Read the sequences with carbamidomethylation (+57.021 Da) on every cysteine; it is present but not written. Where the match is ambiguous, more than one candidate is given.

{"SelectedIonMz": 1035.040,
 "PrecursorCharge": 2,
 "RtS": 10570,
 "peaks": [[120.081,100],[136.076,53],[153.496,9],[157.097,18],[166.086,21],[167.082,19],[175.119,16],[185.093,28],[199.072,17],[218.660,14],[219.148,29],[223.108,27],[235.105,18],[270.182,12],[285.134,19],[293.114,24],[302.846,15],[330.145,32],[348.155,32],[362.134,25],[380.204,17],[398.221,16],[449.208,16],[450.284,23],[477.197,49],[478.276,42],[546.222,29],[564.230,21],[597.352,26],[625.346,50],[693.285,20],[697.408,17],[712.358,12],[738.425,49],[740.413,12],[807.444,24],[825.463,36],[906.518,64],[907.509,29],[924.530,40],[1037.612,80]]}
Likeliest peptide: LNIHFLSVIPSYESFVGF (0.90)
PTMs: none
Theoretical neutral mass: 2068.0670 Da
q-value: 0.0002
Protein's organism: Proteus mirabilis
Peak assignments: 120.081 [immonium F] | 1037.612 [b9+] | 906.518 [b8-H2O+] | 136.076 [immonium Y] | 625.346 [b5+] | 738.425 [b6+] | 477.197 [int(PSYE)] | 478.276 [b4+] | 924.530 [b8+] | 825.463 [b7+] | 348.155 [int(PSY)] | 330.145 [int(PSY-H2O)] | 907.509 [b8-NH3+] | 185.093 [int(PS)] | 223.108 [y2+] | 597.352 [a5+] | 293.114 [int(YE)] | 807.444 [b7-H2O+] | 450.284 [a4+] | 166.086 [y1+] | 564.230 [int(PSYES)] | 167.082 [int(PS-H2O)] | 285.134 [int(HF)] | 157.097 [int(VG)] | 235.105 [int(SF)] | 398.221 [int(IHF)]

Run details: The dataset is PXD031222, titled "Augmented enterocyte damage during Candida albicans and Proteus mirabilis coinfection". Species listed for the study: Candida albicans and Proteus mirabilis HI4320. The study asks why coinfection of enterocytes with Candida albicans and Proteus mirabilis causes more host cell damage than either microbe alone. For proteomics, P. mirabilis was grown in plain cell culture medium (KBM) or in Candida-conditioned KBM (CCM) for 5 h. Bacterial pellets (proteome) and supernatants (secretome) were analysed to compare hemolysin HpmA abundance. Recorded for this sample: strain: HI4320; medium: KBM cell culture medium; treatment: none (unconditioned medium); time: 5 h. The protease here was trypsin. Spectra from Q Exactive HF.